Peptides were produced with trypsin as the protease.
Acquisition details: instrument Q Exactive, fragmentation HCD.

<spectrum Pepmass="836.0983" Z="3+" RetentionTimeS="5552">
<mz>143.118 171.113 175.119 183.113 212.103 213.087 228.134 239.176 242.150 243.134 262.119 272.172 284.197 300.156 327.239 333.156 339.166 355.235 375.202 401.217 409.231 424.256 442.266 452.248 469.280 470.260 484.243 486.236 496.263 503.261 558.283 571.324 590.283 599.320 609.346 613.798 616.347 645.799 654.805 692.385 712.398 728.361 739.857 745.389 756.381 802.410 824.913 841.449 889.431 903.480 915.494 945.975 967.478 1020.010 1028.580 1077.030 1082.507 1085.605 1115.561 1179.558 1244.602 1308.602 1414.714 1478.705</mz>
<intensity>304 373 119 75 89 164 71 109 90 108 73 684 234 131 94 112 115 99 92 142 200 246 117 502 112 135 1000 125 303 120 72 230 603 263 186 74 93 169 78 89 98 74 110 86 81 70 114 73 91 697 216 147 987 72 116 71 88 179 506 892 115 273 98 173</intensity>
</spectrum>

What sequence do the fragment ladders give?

The neutral mass is 2505.273 Da for the 3+ precursor at m/z 836.0983.

y ions in order from the C-terminus, measured from water plus a proton (19.018):
y1 175.119: +156.101 = R
y2 272.172: +97.053 = P
y3 409.231: +137.059 = H
y4 496.263: +87.032 = S
y5 609.346: +113.083 = L/I
y6 756.381: +147.035 = M(+15.99)
y8 967.478: +211.097 = a mass that would fit N + P
y9 1082.507: +115.029 = D
y10 1179.558: +97.051 = P
y11 1308.602: +129.044 = E
y13 1478.705: +170.103 = a mass that would fit A + V, or G + L/I
From the last y ion to the whole peptide (MH+): 1027.58 = an unassigned stretch

b series from the N-terminal end, starting value H+ (1.007):
b2 171.113: +170.106 = a mass that would fit A + V, or G + L/I
b3 284.197: +113.084 = L/I
b4 355.235: +71.038 = A
b5 469.280: +114.045 = N
b6 616.347: +147.067 = F
b? 915.494: +299.147 = a mass that would fit L/I + W
b? 1028.580: +113.086 = L/I
b? 1085.605: +57.025 = G

Between the cleavages of b 1085.605 and y 1308.602, by the precursor mass: 113.08 = L/I

Result: {170.106}LANF{299.147}LGLEPD{211.097}M[Oxidation]LSHPR, incomplete where a mass is shown. Each L may be isoleucine.

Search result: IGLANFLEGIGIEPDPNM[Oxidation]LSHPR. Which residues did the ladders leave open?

170.106: IG, 170.106 by calculation
299.147: LEG, 299.148 by calculation
211.097: PN, 211.096 by calculation
Calculated mass 2505.269 Da; observed 2505.273 Da.

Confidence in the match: 99%
Labelled peaks: a2 143.118, b2 171.113, y1 175.119, internal PN 212.103, internal PD 213.087, internal GIG 228.134, internal GLA 242.150, internal LE 243.134, internal NF 262.119, y2 272.172, b3 284.197, internal LEG 300.156, a4 327.239, internal ANF 333.156, b4 355.235, internal NFL 375.202, y3 409.231, b5-NH3 452.248, b5 469.280, y8^2 484.243, y4 496.263, y10-CH4SO^2 558.283, y10^2 590.283, b6-NH3 599.320, y5 609.346, b6 616.347, y11-H2O^2 645.799, y11^2 654.805, y6-CH4SO 692.385, b7-NH3 712.398, y13^2 739.857, y6 756.381, y15^2 824.913, b8-NH3 841.449, y16^2 889.431, y8-CH4SO 903.480, b9 915.494, y17^2 945.975, y8 967.478, b10 1028.580, y9 1082.507, b11 1085.605, y10-CH4SO 1115.561, y10 1179.558, y11-CH4SO 1244.602, y11 1308.602, y13-CH4SO 1414.714, y13 1478.705